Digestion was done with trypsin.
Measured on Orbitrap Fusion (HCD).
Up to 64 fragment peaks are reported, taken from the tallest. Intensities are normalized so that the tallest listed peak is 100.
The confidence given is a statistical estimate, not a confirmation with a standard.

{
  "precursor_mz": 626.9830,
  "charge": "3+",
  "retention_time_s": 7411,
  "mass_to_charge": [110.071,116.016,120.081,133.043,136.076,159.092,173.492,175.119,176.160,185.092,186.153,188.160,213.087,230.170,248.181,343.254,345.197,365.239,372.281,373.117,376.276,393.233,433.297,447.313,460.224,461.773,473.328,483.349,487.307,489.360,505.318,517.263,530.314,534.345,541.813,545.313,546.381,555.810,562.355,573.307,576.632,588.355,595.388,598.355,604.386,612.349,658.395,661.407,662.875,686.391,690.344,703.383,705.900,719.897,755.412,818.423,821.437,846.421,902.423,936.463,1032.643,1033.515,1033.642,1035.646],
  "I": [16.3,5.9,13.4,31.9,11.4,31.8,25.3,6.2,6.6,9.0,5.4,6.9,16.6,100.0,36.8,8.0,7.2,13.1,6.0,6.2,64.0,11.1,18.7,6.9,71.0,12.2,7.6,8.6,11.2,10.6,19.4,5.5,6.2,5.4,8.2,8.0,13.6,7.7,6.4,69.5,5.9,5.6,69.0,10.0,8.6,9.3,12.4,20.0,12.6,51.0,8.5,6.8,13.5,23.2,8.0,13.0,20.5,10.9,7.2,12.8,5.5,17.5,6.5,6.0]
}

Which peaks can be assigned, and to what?
604.39: y3; 661.41: y4; 821.44: y5; 936.46: y6; 1033.52: y7; 517.26: y7²⁺; 345.20: b1; 460.22: b2; 573.31: b3; 686.39: b4; 846.42: b5; 545.31: a3; 658.40: a4; 818.42: a5; 373.12: internal C(cam)PD; 530.31: internal GK(tmt)D; 690.34: internal DC(cam)GK(tmt); 902.42: internal PDC(cam)GK(tmt)D; 133.04: imm(C(cam)); 230.17: intact tag

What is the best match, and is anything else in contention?
1) (tmt)-DDILC(cam)PDC(cam)GK(tmt)DI | 99%

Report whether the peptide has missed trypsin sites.
1 in total, after K10.

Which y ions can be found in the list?
y3, y4, y5, y6 and y7.

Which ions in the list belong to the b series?
b1, b2, b3, b4 and b5.